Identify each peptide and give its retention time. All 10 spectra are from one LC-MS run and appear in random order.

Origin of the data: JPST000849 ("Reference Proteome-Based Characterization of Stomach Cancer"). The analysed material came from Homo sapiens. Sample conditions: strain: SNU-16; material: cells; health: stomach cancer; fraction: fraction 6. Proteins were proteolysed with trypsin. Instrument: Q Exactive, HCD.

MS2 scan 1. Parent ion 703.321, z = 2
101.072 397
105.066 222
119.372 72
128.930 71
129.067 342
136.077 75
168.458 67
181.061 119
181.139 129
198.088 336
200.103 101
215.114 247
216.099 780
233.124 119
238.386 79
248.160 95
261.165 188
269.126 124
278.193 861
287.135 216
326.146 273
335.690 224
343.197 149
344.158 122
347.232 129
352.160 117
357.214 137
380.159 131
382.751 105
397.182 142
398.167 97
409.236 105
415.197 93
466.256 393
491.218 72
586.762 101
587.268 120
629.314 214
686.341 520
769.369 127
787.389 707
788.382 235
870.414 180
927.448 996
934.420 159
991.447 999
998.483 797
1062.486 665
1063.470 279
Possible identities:
1. GASQAGM(+15.99)TGYGMPR(+6.02) (prob. 0.99)
Peaks accounted for: 101.072 a2; 129.067 b2; 136.077 immonium Y; 181.139 y1; 198.088 b3-H2O; 200.103 internal QA; 216.099 b3; 261.165 y2-NH3; 269.126 internal ASQ-H2O; 278.193 y2; 287.135 internal ASQ; 326.146 b4-H2O; 344.158 b4; 397.182 b5-H2O; 398.167 b5-NH3; 409.236 y3; 415.197 b5; 466.256 y4; 629.314 y5; 686.341 y6; 787.389 y7; 927.448 y9-CH4SO; 934.420 y8; 991.447 y9; 998.483 y10-CH4SO; 1062.486 y10
Retention time: 28.8 min

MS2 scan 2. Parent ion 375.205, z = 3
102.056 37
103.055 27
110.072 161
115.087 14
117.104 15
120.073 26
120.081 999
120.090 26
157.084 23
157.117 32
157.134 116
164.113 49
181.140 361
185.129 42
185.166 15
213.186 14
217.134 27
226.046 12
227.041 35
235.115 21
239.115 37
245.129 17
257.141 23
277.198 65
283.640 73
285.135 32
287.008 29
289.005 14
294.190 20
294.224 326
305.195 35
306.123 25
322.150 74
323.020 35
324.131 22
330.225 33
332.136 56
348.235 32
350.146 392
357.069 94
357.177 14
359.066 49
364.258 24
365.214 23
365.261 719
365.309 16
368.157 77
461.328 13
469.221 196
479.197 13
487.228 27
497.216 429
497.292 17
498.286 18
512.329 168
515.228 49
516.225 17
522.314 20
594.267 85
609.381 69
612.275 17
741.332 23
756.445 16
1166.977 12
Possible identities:
1. ETHFPFAIR(+6.02) (prob. 0.99)
Peaks accounted for: 102.056 a1; 110.072 immonium H; 120.081 immonium F; 157.134 internal AI-CO; 164.113 y1-NH3; 181.140 y1; 185.129 internal AI; 217.134 internal FP-CO; 239.115 internal TH; 245.129 internal FP; 257.141 internal HF-CO; 277.198 y2-NH3; 285.135 internal HF; 294.224 y2; 305.195 y5^2+; 348.235 y3-NH3; 350.146 b3-H2O; 365.261 y3; 368.157 b3; 487.228 a4; 497.216 b4-H2O; 512.329 y4; 515.228 b4; 594.267 b5-H2O; 609.381 y5; 612.275 b5; 741.332 b6-H2O; 756.445 y6
Retention time: 67.0 min

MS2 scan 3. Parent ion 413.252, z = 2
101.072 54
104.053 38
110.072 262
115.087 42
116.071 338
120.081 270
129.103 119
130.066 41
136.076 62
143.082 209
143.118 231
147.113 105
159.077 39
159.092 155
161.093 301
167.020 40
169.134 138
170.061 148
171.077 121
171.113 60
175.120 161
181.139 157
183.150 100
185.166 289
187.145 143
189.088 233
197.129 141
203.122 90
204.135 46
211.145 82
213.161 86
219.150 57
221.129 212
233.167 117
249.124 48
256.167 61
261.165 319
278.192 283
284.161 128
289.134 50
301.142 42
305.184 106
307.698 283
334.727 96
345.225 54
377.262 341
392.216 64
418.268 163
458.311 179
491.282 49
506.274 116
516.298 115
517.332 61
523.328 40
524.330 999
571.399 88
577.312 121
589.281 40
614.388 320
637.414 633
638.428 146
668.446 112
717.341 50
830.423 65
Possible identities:
1. STLFVPR(+6.02) (prob. 0.99)
Peaks accounted for: 120.081 immonium F; 161.093 a2; 171.077 b2-H2O; 181.139 y1; 189.088 b2; 261.165 y2-NH3; 278.192 y2; 284.161 b3-H2O; 377.262 y3; 524.330 y4; 637.414 y5
Retention time: 44.6 min

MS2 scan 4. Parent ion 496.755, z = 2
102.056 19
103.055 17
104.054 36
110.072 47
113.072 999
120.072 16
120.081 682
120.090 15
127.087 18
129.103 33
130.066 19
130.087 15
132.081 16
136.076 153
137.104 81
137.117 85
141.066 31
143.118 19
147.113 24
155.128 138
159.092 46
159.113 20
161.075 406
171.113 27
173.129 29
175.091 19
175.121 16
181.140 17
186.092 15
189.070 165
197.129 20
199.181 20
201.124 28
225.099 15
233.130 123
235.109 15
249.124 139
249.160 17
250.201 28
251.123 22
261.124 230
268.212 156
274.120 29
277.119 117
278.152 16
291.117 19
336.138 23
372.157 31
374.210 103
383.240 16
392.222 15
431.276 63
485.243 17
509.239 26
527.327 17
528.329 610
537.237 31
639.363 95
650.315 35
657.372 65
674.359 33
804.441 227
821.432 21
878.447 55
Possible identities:
1. GMFEPYLK(+8.01) (prob. 0.99)
Peaks accounted for: 102.056 immonium E; 104.054 immonium M; 120.081 immonium F; 136.076 immonium Y; 137.117 y1-H2O; 155.128 y1; 161.075 a2; 189.070 b2; 233.130 internal PY-CO; 249.124 internal FE-CO; 250.201 y2-H2O; 261.124 internal PY; 268.212 y2; 277.119 internal FE; 336.138 b3; 374.210 internal PYL; 431.276 y3; 528.329 y4; 537.237 internal FEPY; 639.363 y5-H2O; 657.372 y5; 804.441 y6
Retention time: 69.5 min

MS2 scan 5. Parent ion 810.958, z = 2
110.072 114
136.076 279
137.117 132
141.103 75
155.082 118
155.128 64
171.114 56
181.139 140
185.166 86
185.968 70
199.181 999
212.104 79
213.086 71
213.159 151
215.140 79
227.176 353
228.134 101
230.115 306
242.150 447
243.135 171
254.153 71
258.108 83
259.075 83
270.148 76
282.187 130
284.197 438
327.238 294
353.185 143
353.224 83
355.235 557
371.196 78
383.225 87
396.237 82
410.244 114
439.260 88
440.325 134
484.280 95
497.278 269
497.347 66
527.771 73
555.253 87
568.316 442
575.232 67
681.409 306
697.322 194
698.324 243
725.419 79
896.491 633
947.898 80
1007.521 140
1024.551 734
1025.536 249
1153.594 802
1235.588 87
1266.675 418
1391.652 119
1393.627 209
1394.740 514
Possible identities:
1. LLGALEQSQLASGATR(+6.02) (prob. 0.99)
Peaks accounted for: 171.114 internal LG; 181.139 y1; 199.181 a2; 212.104 internal GAT-H2O; 215.140 internal LE-CO; 227.176 b2; 230.115 internal GAT; 242.150 internal QL; 243.135 internal LE; 258.108 internal EQ; 282.187 y2; 284.197 b3; 327.238 a4; 353.224 y3; 355.235 b4; 410.244 y4; 497.278 y5; 568.316 y6; 725.419 b7; 896.491 y9; 1007.521 y10-NH3; 1024.551 y10; 1153.594 y11; 1266.675 y12; 1394.740 y14
Retention time: 67.8 min

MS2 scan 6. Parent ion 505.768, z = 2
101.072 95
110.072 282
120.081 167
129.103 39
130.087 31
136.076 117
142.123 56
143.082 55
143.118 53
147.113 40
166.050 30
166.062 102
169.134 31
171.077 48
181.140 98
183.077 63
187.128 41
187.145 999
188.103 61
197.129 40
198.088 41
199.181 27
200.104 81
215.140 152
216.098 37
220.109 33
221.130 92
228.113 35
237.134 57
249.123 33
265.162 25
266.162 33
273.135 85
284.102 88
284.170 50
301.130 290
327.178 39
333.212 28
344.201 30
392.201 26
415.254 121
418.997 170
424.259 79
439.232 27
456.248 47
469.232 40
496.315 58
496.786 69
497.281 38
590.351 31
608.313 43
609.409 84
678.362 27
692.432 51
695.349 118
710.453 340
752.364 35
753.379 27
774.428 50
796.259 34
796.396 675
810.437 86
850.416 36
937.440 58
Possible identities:
1. TITSTYYR(+6.02) (prob. 0.99)
Peaks accounted for: 136.076 immonium Y; 181.140 y1; 187.145 a2; 197.129 b2-H2O; 215.140 b2; 327.178 y2-NH3; 344.201 y2; 608.313 y4; 695.349 y5; 796.396 y6
Retention time: 29.8 min

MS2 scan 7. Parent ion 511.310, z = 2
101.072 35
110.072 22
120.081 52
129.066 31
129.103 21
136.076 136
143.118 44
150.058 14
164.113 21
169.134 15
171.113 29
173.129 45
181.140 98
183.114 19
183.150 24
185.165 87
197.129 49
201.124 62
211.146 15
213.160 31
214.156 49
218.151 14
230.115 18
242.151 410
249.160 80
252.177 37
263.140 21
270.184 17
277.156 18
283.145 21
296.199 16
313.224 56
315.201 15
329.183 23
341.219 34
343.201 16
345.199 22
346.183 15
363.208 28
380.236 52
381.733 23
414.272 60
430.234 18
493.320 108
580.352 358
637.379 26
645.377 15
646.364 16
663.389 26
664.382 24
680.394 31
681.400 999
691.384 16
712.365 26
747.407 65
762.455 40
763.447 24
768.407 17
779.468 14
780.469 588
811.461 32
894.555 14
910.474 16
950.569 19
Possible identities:
1. AGIVTSLQAR(+6.02) (prob. 0.99)
Peaks accounted for: 101.072 a2; 129.066 b2; 143.118 internal GI-CO; 164.113 y1-NH3; 171.113 internal GI; 173.129 internal VT-CO; 181.140 y1; 183.114 internal VT-H2O; 185.165 internal IV-CO; 201.124 internal VT; 213.160 internal IV; 214.156 a3; 242.151 b3; 252.177 y2; 270.184 internal GIV; 313.224 a4; 329.183 internal SLQ; 341.219 b4; 363.208 y3-NH3; 380.236 y3; 381.733 y7-H2O^2+; 430.234 internal TSLQ; 493.320 y4; 580.352 y5; 663.389 y6-H2O; 681.400 y6; 762.455 y7-H2O; 763.447 y7-NH3; 780.469 y7; 950.569 y9
Retention time: 42.7 min

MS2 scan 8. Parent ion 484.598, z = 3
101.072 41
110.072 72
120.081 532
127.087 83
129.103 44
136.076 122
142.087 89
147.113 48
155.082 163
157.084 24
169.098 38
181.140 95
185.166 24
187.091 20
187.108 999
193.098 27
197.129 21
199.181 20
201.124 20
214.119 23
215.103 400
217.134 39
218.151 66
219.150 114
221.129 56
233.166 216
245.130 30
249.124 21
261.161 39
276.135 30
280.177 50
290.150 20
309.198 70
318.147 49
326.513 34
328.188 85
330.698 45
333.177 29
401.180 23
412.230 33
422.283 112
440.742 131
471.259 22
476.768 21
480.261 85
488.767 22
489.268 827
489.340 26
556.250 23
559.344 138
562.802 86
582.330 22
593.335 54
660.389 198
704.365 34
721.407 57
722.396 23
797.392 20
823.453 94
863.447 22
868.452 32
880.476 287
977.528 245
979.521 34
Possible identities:
1. DVLFPGYTHLQR(+6.02) (prob. 0.99)
Peaks accounted for: 101.072 immonium Q; 110.072 immonium H; 120.081 immonium F; 127.087 internal PG-CO; 136.076 immonium Y; 155.082 internal PG; 181.140 y1; 187.108 a2; 215.103 b2; 217.134 internal FP-CO; 233.166 internal LF-CO; 245.130 internal FP; 261.161 internal LF; 280.177 y4^2+; 309.198 y2; 318.147 internal PGY; 328.188 b3; 330.698 y5^2+; 412.230 y6^2+; 422.283 y3; 440.742 y7^2+; 480.261 y8-H2O^2+; 489.268 y8^2+; 556.250 internal PGYTH; 559.344 y4; 562.802 y9^2+; 660.389 y5; 823.453 y6; 863.447 y7-NH3; 880.476 y7; 977.528 y8
Retention time: 71.5 min

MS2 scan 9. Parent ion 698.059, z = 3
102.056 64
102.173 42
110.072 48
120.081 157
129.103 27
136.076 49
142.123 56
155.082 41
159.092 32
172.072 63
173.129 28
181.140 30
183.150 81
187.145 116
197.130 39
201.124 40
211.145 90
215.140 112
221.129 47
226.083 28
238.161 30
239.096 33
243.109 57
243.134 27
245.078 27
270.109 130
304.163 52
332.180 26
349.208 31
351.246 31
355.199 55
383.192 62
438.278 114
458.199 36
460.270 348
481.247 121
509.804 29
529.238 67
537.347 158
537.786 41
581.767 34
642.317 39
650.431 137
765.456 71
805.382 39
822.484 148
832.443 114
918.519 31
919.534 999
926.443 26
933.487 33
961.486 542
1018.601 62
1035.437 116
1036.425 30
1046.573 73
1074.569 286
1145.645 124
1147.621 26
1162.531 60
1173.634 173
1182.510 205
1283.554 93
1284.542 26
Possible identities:
1. WR(+6.02)PIASDEIVPGDIVSIGR(+6.02) (prob. 0.99)
Peaks accounted for: 102.056 immonium E; 155.082 internal PG; 159.092 immonium W; 173.129 internal SI-CO; 181.140 y1; 183.150 internal PI-CO; 197.130 internal VP; 201.124 internal SI; 211.145 internal PI; 215.140 internal EI-CO; 238.161 y2; 243.134 internal EI; 245.078 internal DE; 270.109 internal PGD; 332.180 b2-NH3; 349.208 b2; 351.246 y3; 383.192 internal PGDI; 438.278 y4; 460.270 y9^2+; 481.247 b8^2+; 509.804 y10^2+; 537.347 y5; 537.786 b9^2+; 650.431 y6; 765.456 y7; 822.484 y8; 832.443 b7; 919.534 y9; 933.487 a8; 961.486 b8; 1018.601 y10; 1046.573 a9; 1074.569 b9; 1145.645 a10; 1173.634 b10
Retention time: 90.0 min

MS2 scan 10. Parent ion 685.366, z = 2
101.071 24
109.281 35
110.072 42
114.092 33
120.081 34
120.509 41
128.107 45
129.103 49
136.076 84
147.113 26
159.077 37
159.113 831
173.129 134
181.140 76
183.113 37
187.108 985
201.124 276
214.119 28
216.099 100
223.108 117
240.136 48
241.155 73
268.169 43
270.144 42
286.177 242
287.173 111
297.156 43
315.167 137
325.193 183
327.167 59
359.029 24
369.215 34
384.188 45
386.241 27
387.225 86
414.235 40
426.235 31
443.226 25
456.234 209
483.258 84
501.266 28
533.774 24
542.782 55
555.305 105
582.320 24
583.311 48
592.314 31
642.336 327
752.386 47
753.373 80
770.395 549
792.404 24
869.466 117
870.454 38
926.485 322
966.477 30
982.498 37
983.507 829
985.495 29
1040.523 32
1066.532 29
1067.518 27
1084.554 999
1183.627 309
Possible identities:
1. SVVTGGVQSVMGSR(+6.02) (prob. 0.99)
Peaks accounted for: 101.071 immonium Q; 159.077 internal TG; 159.113 a2; 173.129 internal VT-CO; 181.140 y1; 183.113 internal VT-H2O; 187.108 b2; 201.124 internal VT; 214.119 internal GGV; 216.099 internal QS; 268.169 y2; 286.177 b3; 297.156 internal VQS-H2O; 315.167 internal VQS; 325.193 y3; 369.215 b4-H2O; 387.225 b4; 414.235 internal VQSV; 426.235 b5-H2O; 456.234 y4; 483.258 b6-H2O; 501.266 b6; 533.774 y11-H2O^2+; 542.782 y11^2+; 555.305 y5; 583.311 y12-H2O^2+; 592.314 y12^2+; 642.336 y6; 752.386 y7-H2O; 753.373 y7-NH3; 770.395 y7; 869.466 y8; 926.485 y9; 966.477 y10-NH3; 983.507 y10; 1067.518 y11-NH3; 1084.554 y11; 1183.627 y12
Retention time: 57.3 min